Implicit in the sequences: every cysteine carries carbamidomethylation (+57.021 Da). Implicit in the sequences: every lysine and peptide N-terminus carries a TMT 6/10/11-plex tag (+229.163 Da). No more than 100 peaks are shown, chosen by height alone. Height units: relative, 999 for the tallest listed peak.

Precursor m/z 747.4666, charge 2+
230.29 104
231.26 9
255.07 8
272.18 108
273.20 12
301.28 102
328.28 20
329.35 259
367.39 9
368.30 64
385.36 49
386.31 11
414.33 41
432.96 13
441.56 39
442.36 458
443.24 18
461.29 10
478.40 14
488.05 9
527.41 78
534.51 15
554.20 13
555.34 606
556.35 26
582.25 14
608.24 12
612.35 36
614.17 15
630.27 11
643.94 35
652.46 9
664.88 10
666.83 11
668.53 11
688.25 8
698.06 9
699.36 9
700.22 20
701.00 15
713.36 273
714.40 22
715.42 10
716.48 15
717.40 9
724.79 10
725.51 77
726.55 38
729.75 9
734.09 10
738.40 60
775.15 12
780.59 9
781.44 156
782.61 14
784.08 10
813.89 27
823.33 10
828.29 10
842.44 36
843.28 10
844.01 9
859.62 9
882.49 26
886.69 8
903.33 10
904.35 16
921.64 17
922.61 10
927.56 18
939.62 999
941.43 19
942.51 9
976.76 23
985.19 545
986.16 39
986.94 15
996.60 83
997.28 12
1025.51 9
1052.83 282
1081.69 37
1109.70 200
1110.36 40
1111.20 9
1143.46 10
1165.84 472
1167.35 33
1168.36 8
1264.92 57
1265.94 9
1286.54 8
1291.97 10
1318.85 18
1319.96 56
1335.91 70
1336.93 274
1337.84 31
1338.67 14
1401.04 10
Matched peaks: 301.28 -> a1, 329.35 -> b1, 368.30 -> y3-NH3, 385.36 -> y3, 386.31 -> y3 13C, 414.33 -> a2, 442.36 -> b2, 443.24 -> b2 13C, 527.41 -> a3, 555.34 -> y5 or b3, 612.35 -> y6, 713.36 -> y7, 714.40 -> y7 13C, 781.44 -> b5, 782.61 -> b5 13C, 842.44 -> y8, 843.28 -> y8 13C, 882.49 -> b6, 939.62 -> y9 or b7, 996.60 -> b8, 1052.83 -> y10, 1081.69 -> a9, 1109.70 -> b9, 1165.84 -> y11, 1319.96 -> b11
ID: VLLPETGGIPIR (99%)
Mods: only the fixed ones | Formula: C66[13C]4H121N16[15N]O18 | Theoretical neutral mass: 1492.9180 Da | Precursor error: +0.4 ppm | Share of listed intensity explained: 66% | Cleavages seen: 8 of 11 | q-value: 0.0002 | Order not shown by the fragments: L3-P4, P10-I11

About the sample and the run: Derived from Paratrimastix pyriformis. Conditions of this sample: material: cells; tmt channels: differential centrifugation subcellular fractions (LOPIT). Proteins were cut into peptides with trypsin. Instrument and fragmentation method: Orbitrap Fusion, CID. The fragment scans are low resolution (about ±0.5 m/z).